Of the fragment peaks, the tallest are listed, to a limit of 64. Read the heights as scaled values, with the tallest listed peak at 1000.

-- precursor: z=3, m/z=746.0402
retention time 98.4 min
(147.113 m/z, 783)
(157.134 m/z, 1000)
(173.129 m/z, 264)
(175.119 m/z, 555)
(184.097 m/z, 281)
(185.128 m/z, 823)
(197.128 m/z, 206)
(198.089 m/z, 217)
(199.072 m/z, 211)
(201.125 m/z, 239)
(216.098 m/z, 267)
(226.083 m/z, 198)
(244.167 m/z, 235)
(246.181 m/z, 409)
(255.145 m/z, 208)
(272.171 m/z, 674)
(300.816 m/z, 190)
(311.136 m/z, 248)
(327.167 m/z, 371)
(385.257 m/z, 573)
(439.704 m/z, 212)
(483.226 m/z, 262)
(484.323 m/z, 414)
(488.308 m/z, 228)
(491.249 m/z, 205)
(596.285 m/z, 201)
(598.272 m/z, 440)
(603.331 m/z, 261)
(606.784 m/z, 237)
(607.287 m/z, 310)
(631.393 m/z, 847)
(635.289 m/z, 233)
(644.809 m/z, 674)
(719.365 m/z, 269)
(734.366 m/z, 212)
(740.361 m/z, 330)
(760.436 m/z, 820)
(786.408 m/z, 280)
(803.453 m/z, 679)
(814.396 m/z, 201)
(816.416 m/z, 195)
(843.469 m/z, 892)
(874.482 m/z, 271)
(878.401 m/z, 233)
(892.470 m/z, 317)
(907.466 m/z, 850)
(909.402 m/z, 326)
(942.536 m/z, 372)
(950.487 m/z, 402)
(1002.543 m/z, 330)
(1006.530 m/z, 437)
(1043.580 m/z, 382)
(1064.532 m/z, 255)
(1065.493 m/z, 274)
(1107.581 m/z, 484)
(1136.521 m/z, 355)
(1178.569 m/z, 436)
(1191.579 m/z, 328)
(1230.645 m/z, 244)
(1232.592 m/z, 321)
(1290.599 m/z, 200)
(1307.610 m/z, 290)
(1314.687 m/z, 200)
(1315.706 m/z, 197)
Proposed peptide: QSGVKEEHSFTVM[Oxidation]EFVLPR - almost certain
Precursor mass error: -0.3 ppm
Intensity explained: 39%
Cleavages seen: 10 of 18
Observed mass: 2235.099 Da
Labelled peaks:
175.119 → y1
198.089 → b2-H2O
199.072 → b2-NH3
216.098 → b2
255.145 → y2-NH3
272.171 → y2
385.257 → y3
439.704 → b8-NH3(2+)
483.226 → b9-NH3(2+)
484.323 → y4
606.784 → b11-H2O(2+)
607.287 → b11-NH3(2+)
631.393 → y5
740.361 → prec-NH3(3+)
760.436 → y6
843.469 → y7-CH4SO
878.401 → b8-NH3
907.466 → y7
942.536 → y8-CH4SO
1006.530 → y8
1107.581 → y9
Likely interfering peptide: ALENNM[Oxidation]SLDEIVK, 2+, precursor 746.37. Ions: y1 147.113, b2 185.128, y2 246.181, y4 488.308, y5 603.331, y7 803.453, y8 950.487, y9 1064.532, y10 1178.569, y11 1307.610

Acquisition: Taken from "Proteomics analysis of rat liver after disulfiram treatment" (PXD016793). Organism(s): Rattus norvegicus. The sample: strain: Sprague-Dawley; material: liver; treatment: none (standard diet alone); dose: 0 mg/kg body weight; medium: standard diet; time: 12 weeks. The protease used was trypsin. Data were collected with HCD fragmentation on Q Exactive.